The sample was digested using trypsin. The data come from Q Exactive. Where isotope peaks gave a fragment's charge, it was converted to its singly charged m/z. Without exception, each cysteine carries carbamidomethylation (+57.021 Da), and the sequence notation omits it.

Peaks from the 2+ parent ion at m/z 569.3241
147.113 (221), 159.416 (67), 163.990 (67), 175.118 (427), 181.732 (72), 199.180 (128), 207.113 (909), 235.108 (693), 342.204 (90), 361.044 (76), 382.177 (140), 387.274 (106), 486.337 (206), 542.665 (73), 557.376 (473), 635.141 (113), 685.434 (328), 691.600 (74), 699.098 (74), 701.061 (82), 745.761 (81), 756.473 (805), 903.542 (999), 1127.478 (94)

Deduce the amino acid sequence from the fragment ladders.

A precursor at m/z 569.3241 with charge 2+ means a neutral mass of 1136.634 Da.

Beginning at water plus a proton (19.018), read the y ions from the C-terminus:
y1 175.118: +156.100 = R
y3 387.274: +212.156 = tentatively L/I + V, order unknown
y4 486.337: +99.063 = V
y5 557.376: +71.039 = A
y6 685.434: +128.058 = Q
y7 756.473: +71.039 = A
y8 903.542: +147.069 = F
Final y -> MH+: 234.10 = tentatively A + Y, or F + S, or H + P, order unknown

b ladder, starting at 1.007 for a proton, read from the N-terminus:
b2 235.108: +234.101 = tentatively A + Y, or F + S, or H + P, order unknown
b3 382.177: +147.069 = F

These steps get as far as (234.101 Da)FAQAV(212.156 Da)R, leaving the gaps open.

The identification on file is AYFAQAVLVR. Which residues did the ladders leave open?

- AY: calculated 234.100, observed 234.101
- LV: calculated 212.152, observed 212.156
Its calculated mass is 1136.634 Da, and the precursor gives 1136.634.

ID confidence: high
Fragment assignments: 175.118: y1+, 387.274: y3+, 486.337: y4+, 557.376: y5+, 685.434: y6+, 756.473: y7+, 903.542: y8+, 235.108: b2+, 382.177: b3+, 207.113: a2+